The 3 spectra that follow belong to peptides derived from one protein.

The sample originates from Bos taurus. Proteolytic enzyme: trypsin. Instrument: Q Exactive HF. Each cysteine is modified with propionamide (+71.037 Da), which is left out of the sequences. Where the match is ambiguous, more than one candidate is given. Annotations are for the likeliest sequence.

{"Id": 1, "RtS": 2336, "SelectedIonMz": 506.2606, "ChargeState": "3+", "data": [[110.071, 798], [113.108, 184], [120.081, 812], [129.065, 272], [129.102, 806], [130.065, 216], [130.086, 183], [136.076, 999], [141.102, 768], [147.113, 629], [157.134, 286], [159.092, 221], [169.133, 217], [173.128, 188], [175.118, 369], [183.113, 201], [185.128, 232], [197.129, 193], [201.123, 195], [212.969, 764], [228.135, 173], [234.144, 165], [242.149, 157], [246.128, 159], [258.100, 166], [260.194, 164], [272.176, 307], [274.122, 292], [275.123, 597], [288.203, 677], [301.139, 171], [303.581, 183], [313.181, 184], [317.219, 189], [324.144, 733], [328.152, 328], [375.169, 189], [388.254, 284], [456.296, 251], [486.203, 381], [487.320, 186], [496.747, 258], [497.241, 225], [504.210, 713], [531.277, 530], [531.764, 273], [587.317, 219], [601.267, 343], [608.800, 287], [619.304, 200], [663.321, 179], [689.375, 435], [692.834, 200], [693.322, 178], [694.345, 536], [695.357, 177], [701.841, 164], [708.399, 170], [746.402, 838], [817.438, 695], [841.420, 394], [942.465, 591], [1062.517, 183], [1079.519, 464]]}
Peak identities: {"y1-H2O": 129.10, "y1-NH3": 130.09, "y1": 147.11, "internal VAG": 228.14, "internal AGI": 242.15, "a2": 246.13, "y2": 260.19, "b2": 274.12, "y3": 317.22, "internal TEP": 328.15, "b3": 375.17, "y4": 388.25, "b4-H2O": 486.20, "y5": 487.32, "b4": 504.21, "b5": 601.27, "y7": 689.38, "y8": 746.40, "y9": 817.44}
Top candidate: CVTEPVAGSDVAGIK 99%

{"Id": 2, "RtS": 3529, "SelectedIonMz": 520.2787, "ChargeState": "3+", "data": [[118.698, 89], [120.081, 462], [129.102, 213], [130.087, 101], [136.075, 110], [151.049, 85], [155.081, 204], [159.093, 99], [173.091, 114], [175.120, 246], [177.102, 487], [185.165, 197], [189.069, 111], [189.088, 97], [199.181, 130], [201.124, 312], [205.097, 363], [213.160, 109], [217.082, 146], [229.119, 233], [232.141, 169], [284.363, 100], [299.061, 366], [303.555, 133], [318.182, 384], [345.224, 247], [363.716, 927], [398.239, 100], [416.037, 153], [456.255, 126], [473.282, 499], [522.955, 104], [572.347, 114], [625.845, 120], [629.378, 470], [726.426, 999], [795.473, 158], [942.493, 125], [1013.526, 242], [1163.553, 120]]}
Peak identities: {"F immonium": 120.08, "internal PG": 155.08, "y1": 175.12, "a2": 177.10, "internal IV-CO": 185.17, "internal DT-CO": 189.09, "internal VE-CO": 201.12, "b2": 205.10, "internal IV": 213.16, "internal DT": 217.08, "internal VE": 229.12, "y2": 232.14, "b3": 318.18, "y3": 345.22, "y7^2": 363.72, "internal GVQI": 398.24, "y4-NH3": 456.26, "y4": 473.28, "y5": 572.35, "y6": 629.38, "y7": 726.43, "y9": 942.49, "y10": 1013.53}
Top candidate: GFIVEADTPGVQIGR 99%

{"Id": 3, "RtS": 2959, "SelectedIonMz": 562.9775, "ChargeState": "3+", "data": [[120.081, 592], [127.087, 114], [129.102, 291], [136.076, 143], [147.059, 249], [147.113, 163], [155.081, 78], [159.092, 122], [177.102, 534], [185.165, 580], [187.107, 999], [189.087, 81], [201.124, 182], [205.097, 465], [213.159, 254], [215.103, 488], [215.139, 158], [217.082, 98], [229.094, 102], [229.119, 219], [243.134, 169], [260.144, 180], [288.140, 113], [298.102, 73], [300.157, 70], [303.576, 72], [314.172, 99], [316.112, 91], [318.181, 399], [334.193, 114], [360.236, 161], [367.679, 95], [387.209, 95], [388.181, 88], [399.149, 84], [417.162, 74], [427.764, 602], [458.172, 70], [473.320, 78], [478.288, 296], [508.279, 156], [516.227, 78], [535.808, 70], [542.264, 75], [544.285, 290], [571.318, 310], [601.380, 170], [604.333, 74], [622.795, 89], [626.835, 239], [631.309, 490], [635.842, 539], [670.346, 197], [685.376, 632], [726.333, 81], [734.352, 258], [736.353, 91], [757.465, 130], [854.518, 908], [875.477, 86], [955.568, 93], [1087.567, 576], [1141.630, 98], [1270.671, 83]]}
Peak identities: {"F immonium": 120.08, "internal PG-CO": 127.09, "y1-H2O": 129.10, "y1": 147.11, "internal PG": 155.08, "a2": 177.10, "internal IV-CO": 185.17, "internal DT-CO": 189.09, "internal VE-CO": 201.12, "b2": 205.10, "internal IV": 213.16, "internal DT": 217.08, "internal VE": 229.12, "internal EAD-H2O": 298.10, "internal VEA": 300.16, "internal EAD": 316.11, "b3": 318.18, "y3": 360.24, "internal EADT": 417.16, "y8^2": 427.76, "y4": 473.32, "y9^2": 478.29, "y11^2": 571.32, "y5": 601.38, "y12-H2O^2": 626.84, "y12^2": 635.84, "y13^2": 685.38, "y7": 757.47, "y8": 854.52, "y9": 955.57, "y11": 1141.63, "y12": 1270.67}
Top candidate: GFIVEADTPGVQIGRK 99%

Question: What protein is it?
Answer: Medium-chain specific acyl-CoA dehydrogenase, mitochondrial (ACADM, Q3SZB4).

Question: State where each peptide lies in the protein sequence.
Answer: CVTEPVAGSDVAGIK (159-173), GFIVEADTPGVQIGR (221-235), GFIVEADTPGVQIGRK (221-236).

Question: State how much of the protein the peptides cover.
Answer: 7%, that is 31 of 421 residues.